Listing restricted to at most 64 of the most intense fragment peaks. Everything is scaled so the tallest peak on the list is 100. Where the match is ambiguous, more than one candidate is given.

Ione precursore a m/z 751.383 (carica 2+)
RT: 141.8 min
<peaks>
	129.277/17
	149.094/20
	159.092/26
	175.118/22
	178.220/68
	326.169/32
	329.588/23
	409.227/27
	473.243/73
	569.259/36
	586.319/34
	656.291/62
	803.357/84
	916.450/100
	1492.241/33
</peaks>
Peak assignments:
- 175.118: y1 +R
- 409.227: y3 +PH
- 569.259: y4 +C(+57.02)
- 656.291: y5 +S
- 803.357: y6 +F
- 916.450: y7 +L
- 326.169: b3 +(-18.01)-ELT
- 473.243: b4 +F
- 586.319: b5 +L
ID: (-18.01)-ELTFLLFSC(+57.02)PHR, probability 65%; else none of these, probability 35%

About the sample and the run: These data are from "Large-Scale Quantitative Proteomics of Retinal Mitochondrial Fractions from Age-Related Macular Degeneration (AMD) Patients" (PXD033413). Taxonomy: Homo sapiens. Experimental condition: material: retinal pigment epithelium, organelle-enriched fraction; clinical group: early AMD (Minnesota Grading System stage 2). Enzyme: trypsin. The peptides were measured on Orbitrap Fusion Lumos.